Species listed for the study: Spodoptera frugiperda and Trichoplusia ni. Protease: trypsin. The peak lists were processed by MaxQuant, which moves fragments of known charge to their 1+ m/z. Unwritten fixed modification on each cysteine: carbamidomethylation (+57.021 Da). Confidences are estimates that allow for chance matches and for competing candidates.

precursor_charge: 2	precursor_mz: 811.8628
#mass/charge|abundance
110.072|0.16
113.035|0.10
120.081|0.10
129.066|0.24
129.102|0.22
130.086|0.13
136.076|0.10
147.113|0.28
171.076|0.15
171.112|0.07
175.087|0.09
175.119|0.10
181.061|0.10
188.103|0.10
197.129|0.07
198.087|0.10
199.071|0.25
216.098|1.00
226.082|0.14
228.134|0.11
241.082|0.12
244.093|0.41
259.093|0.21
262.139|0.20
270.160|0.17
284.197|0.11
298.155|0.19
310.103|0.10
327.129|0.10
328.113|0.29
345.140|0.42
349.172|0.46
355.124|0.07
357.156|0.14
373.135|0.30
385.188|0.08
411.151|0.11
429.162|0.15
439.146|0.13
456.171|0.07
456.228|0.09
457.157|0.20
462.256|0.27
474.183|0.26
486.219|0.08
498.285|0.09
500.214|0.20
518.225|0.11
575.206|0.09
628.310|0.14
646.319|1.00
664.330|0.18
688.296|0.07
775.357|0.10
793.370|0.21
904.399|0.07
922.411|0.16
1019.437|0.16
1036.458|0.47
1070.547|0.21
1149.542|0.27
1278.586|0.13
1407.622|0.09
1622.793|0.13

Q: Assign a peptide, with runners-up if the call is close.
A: TNEEINEEW[Oxidation]LSDK
Confidence: 90%

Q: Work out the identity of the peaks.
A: y1 (147.113) | y2 (262.139) | y3 (349.172) | y4 (462.256) | y5 (664.330) | y6 (793.370) | y7 (922.411) | y8 (1036.458) | y9 (1149.542) | y10 (1278.586) | y11 (1407.622) | b2 (216.098) | b3 (345.140) | b4 (474.183) | y1-H2O (129.102) | y1-NH3 (130.086) | y5-H2O (646.319) | y6-H2O (775.357) | y7-H2O (904.399) | y8-NH3 (1019.437) | b2-H2O (198.087) | b2-NH3 (199.071) | b3-H2O (327.129) | b3-NH3 (328.113) | b4-H2O (456.171) | b4-NH3 (457.157) | a2 (188.103) | internal NE-H2O (226.082) | internal IN (228.134) | internal EE-H2O (241.082) | internal NE (244.093) | internal EE (259.093) | internal NEE-H2O (355.124) | internal NEE (373.135) | internal NEEI (486.219) | internal W[Oxidation]LSD (518.225) | internal NEEW[Oxidation] (575.206)

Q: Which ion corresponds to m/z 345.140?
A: You are looking at b3 at m/z 345.140, which corresponds to the first 3 residues (TNE), charge 1+.

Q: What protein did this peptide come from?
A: NADH-ubiquinone oxidoreductase 75 kDa subunit, mitochondrial (LOC118271651, A0A9R0D7M0, Spodoptera frugiperda), residues 285 to 297; the same sequence is also encoded elsewhere (other genes: 3).